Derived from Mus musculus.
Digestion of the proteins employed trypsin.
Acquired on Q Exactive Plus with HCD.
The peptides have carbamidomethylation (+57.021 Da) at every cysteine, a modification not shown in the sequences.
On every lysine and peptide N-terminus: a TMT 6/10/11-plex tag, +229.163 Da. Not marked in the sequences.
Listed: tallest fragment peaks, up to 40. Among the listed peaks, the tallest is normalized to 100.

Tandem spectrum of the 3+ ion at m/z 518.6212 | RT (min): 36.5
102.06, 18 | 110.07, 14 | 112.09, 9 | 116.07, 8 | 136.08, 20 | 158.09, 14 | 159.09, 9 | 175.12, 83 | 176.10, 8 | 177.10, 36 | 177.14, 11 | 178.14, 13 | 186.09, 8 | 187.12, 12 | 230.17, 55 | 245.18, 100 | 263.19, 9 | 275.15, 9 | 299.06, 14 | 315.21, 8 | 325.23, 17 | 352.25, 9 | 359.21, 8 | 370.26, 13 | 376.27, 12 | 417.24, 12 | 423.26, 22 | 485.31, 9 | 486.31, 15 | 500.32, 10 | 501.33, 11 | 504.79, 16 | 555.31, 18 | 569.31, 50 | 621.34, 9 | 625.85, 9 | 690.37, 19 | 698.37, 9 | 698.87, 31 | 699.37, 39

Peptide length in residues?
The peptide is 8 residues long.

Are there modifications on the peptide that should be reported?
None to report.

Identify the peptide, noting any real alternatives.
EKEYEIER
P(correct): 0.99

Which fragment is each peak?
y1+ = 175.12, whole tag = 230.17, b5++ = 569.31, b3++ = 423.26, immonium Y = 136.08, b7++ = 690.37, immonium E = 102.06, b4++ = 504.79, y1-NH3+ = 158.09, y3+ = 417.24, b6++ = 625.85, immonium R-NH3 = 112.09, b1+ = 359.21

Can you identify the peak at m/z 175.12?
m/z 175.12 corresponds to y1+, i.e. the last residue (R), charge 1+.